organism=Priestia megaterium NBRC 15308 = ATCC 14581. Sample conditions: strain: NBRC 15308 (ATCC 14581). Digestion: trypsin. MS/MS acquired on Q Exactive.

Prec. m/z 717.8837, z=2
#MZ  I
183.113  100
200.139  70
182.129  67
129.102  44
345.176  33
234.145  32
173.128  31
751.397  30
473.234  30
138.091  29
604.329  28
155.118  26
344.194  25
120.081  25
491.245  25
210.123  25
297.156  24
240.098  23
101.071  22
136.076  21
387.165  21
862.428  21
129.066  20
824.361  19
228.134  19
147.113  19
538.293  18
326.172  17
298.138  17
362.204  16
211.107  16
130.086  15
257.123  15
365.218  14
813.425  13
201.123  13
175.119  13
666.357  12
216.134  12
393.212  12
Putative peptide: QVSLQQFLEQSK
Estimated confidence: 99%
Modifications: none
Molecular formula: C63H103N17O21
Precursor error: +1.0 ppm
Intensity explained: 73%
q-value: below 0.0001
Observed mass: 1433.753 Da
Order not shown by the fragments: Q1-V2, S3-Q6
Peaks accounted for: 183.113 -> internal SL-H2O; 200.139 -> a2; 129.102 -> y1-H2O; 345.176 -> y3-NH3; 234.145 -> y2; 173.128 -> internal SL-CO; 751.397 -> y6; 473.234 -> y4-H2O; 604.329 -> y5; 344.194 -> y3-H2O; 120.081 -> Imm-F; 491.245 -> y4; 210.123 -> b2-H2O; 297.156 -> b3-H2O; 101.071 -> a1; 862.428 -> y7-NH3; 228.134 -> b2; 147.113 -> y1; 538.293 -> b5-H2O; 298.138 -> b3-NH3; 362.204 -> y3; 211.107 -> b2-NH3; 130.086 -> y1-NH3; 257.123 -> internal QQ; 813.425 -> b7-H2O; 201.123 -> internal SL; 666.357 -> b6-H2O; 216.134 -> y2-H2O